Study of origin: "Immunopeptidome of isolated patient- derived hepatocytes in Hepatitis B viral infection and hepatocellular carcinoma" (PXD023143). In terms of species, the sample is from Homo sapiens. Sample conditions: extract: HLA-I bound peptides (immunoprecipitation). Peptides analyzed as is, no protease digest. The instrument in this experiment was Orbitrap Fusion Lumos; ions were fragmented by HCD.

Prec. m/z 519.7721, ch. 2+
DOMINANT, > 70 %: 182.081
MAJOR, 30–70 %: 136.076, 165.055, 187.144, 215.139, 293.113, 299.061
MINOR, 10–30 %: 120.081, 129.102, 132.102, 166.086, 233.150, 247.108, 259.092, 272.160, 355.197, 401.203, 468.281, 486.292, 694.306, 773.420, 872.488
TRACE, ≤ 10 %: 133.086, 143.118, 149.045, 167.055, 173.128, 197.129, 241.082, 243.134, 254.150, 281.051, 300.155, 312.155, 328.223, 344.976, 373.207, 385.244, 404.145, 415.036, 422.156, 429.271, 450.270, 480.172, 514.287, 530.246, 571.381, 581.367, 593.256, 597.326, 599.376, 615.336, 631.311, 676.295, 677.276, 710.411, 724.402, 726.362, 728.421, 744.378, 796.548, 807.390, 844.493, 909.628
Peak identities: 182.081 [y1 +Y] | 215.139 [b2 +TL] | 328.223 [b3 +I] | 429.271 [b4 +T] | 486.292 [b5 +G] | 599.376 [b6 +L] | 728.421 [b7 +E] | 293.113 [y2-H2O] | 422.156 [y3-H2O] | 197.129 [b2-H2O] | 468.281 [b5-H2O] | 581.367 [b6-H2O] | 710.411 [b7-H2O] | 187.144 [a2] | 571.381 [a6] | 241.082 [int(EE-H2O)] | 243.134 [int(LE)] | 254.150 [int(ITG-H2O)] | 259.092 [int(EE)] | 272.160 [int(ITG)] | 300.155 [int(GLE)] | 385.244 [int(LITG)] | 401.203 [int(TGLE)] | 136.076 [immonium Y]
Proposed peptides: {"TLITGLEEY": 0.99}
PTMs: none
Chemical formula: C47H75N9O17
Calculated mass: 1037.5281 Da
Mass error: +1.5 ppm
Share of listed intensity explained: 52%
Backbone bonds with an ion: 7 of 8
From protein: Large proline-rich protein BAG6 (BAG6, P46379)
Residues: 810-818
Organism: Homo sapiens
Neutral mass: 1037.530 Da
Order not shown by the fragments: T1-L2